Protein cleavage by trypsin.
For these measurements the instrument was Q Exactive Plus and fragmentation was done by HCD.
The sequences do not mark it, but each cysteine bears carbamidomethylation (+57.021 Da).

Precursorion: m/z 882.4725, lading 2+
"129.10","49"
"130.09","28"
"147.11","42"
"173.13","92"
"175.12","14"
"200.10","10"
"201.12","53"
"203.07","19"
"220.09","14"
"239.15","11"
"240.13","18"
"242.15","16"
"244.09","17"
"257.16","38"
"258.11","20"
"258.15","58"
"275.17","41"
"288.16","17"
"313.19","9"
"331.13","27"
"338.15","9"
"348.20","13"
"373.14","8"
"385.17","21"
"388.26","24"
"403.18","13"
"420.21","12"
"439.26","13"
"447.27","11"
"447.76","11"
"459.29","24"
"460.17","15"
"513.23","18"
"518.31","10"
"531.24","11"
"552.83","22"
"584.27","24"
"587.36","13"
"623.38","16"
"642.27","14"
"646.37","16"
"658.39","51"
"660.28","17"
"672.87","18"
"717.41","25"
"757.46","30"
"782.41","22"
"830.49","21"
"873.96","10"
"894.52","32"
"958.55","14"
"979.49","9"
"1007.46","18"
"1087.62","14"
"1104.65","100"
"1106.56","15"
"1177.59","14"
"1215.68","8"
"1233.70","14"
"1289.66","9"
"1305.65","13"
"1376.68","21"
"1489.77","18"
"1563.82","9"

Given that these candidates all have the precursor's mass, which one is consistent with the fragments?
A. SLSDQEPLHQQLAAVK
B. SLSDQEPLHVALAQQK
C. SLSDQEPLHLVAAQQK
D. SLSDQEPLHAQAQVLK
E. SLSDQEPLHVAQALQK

Best fit: E
Matched b and y ions by option: 17 for A, 21 for B, 17 for C, 15 for D and 23 for E.

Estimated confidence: confident, 99%
Assigned peaks: 129.10 y1-H2O; 130.09 y1-NH3; 147.11 y1; 173.13 a2; 200.10 internal AQ; 201.12 b2; 203.07 internal SD; 242.15 internal LQ; 244.09 internal DQ; 257.16 y2-H2O; 258.11 internal QE; 258.15 y2-NH3; 275.17 y2; 288.16 b3; 313.19 internal QAL; 331.13 internal SDQ; 348.20 internal PLH; 373.14 internal DQE; 385.17 b4-H2O; 388.26 y3; 403.18 b4; 447.27 internal PLHV; 447.76 y8++; 459.29 y4; 460.17 internal SDQE; 513.23 b5-H2O; 518.31 internal PLHVA; 531.24 b5; 552.83 y10++; 587.36 y5; 642.27 b6-H2O; 646.37 internal PLHVAQ; 658.39 y6; 660.28 b6; 672.87 y12-NH3++; 757.46 y7; 782.41 y14++; 873.96 p-NH3++; 894.52 y8; 1087.62 y10-NH3; 1104.65 y10; 1177.59 b11; 1215.68 y11-H2O; 1233.70 y11; 1305.65 b12; 1376.68 b13; 1489.77 b14; 1563.82 y14